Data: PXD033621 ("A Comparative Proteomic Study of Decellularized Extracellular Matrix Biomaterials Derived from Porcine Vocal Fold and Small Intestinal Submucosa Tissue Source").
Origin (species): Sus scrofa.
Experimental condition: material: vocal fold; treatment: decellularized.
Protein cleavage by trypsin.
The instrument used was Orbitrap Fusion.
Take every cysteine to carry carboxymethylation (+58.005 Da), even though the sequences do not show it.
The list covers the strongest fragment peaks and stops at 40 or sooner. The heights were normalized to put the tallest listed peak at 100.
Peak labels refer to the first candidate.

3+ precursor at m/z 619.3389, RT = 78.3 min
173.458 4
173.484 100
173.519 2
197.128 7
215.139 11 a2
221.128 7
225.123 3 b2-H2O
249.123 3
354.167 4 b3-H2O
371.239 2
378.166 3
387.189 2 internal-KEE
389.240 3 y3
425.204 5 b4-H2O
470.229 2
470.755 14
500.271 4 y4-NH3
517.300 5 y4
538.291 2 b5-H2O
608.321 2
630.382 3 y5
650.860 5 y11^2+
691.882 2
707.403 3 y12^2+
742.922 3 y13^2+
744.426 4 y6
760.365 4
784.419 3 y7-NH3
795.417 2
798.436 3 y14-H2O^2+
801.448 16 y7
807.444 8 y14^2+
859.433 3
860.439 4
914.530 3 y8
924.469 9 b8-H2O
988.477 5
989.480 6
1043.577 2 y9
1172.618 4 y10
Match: EIEALKEEIGNIQLEK - firm
Modifications: none
Calculated mass: 1854.9939 Da
Precursor error: +0.5 ppm
Matched intensity: 38%
Bond coverage: 12 of 15
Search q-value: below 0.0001
Residues the ladder does not order: E1-I2, L14-K16